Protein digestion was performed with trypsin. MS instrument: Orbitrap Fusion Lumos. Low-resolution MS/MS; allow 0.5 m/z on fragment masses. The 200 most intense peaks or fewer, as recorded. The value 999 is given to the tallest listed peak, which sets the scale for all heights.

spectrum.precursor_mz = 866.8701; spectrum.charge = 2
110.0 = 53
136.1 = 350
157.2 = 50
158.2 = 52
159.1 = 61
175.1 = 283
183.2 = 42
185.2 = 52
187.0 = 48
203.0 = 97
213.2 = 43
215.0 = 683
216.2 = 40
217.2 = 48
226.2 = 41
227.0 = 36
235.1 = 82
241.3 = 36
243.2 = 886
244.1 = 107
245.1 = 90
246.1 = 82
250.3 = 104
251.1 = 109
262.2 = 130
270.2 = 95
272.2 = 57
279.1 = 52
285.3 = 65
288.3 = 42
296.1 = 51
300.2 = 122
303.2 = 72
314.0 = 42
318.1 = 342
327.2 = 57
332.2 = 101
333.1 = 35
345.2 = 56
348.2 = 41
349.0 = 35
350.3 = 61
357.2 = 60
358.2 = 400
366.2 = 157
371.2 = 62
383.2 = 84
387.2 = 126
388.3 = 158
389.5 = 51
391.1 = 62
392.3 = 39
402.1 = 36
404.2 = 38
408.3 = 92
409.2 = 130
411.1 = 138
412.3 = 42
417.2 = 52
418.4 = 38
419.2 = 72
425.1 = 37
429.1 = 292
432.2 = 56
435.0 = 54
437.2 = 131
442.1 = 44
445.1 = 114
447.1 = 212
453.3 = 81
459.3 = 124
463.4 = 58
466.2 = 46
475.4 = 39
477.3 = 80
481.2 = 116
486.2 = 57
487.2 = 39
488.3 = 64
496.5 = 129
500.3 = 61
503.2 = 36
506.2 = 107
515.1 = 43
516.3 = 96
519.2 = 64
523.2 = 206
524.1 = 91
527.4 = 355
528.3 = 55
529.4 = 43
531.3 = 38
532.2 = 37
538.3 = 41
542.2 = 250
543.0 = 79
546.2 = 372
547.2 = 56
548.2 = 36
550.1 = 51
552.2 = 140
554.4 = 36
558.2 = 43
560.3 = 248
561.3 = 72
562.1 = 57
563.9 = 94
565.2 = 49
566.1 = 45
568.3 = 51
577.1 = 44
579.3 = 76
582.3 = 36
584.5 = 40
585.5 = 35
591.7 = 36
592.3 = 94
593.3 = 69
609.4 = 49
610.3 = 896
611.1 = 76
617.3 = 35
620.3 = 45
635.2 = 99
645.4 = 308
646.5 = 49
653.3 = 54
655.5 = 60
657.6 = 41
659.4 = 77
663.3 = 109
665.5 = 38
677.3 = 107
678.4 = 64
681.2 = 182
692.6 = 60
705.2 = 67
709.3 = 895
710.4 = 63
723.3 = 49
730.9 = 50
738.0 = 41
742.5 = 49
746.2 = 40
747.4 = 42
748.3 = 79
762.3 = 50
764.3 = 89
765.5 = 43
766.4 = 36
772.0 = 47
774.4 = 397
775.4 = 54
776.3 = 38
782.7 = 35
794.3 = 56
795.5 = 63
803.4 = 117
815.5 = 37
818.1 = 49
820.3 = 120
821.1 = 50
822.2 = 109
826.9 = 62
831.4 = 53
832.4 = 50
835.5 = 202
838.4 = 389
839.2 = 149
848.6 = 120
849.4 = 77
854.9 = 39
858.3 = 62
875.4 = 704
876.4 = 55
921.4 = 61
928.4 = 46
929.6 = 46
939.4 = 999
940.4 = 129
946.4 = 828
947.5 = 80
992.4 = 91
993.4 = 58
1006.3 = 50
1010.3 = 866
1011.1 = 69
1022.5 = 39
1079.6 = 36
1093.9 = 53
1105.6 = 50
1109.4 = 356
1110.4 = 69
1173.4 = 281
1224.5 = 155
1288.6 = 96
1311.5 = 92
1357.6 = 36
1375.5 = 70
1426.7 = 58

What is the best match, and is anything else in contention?
IEDSDYATEVSNM[Oxidation]SR (very high)

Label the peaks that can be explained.
y1 175.1; y2 262.2; y3 409.2; y4 523.2; y5 610.3; y6 709.3; y7 838.4; y8 939.4; y9 1010.3; y10 1173.4; y11 1288.6; y12 1375.5; b2 243.2; b3 358.2; b4 445.1; b5 560.3; b6 723.3; b7 794.3; y3-18 391.1; y4-17 506.2; y5-18 592.3; y7-18 820.3; y8-18 921.4; y12-18 1357.6; b5-18 542.2; b6-18 705.2; a2 215.0; a4 417.2; imm. Y 136.1; y4 isotope 524.1; b5-18 isotope 543.0; b5 isotope 561.3; y5 isotope 611.1; y6 isotope 710.4; y7 isotope 839.2; y8 isotope 940.4

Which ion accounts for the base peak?
m/z 939.4 is labelled y8, which refers to the last 8 residues (TEVSNMSR), charge 1+.